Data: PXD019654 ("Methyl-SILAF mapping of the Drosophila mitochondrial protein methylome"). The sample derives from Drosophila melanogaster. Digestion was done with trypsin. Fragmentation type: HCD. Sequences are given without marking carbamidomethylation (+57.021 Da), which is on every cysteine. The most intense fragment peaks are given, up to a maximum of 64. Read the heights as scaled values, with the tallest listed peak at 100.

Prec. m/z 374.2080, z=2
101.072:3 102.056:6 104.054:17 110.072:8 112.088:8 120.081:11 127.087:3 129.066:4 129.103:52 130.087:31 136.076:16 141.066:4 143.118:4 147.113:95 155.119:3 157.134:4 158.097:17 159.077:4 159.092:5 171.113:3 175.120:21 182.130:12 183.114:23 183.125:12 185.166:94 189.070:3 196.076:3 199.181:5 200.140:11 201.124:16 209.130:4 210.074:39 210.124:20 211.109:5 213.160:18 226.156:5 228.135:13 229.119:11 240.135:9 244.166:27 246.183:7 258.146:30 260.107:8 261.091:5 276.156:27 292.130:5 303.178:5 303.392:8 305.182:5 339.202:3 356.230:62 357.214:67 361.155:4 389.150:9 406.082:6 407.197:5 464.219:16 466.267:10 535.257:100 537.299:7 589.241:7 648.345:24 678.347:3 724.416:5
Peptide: VIAGMEK, 0.99
Calculated monoisotopic mass: 746.3997 Da | Mass error: +2.4 ppm | Bonds covered: 6 of 6 | Protein: AFG3 like matrix AAA peptidase subunit 2, isoform A (Afg3l2, Q8T4G5) | Location: 570-576 | Observed mass: 746.401 Da
Interpreted peaks: y1 +K 147.113; y2 +E 276.156; y3 +M 407.197; y4 +G 464.219; y5 +A 535.257; y6 +I 648.345; b2 +VI 213.160; y1-H2O 129.103; y1-NH3 130.087; y2-H2O 258.146; a2 185.166; internal-AG-CO 101.072; internal-AG 129.066; internal-GM 189.070; internal-AGM 260.107; internal-ME 261.091; internal-AGME 389.150; imm(E) 102.056; imm(M) 104.054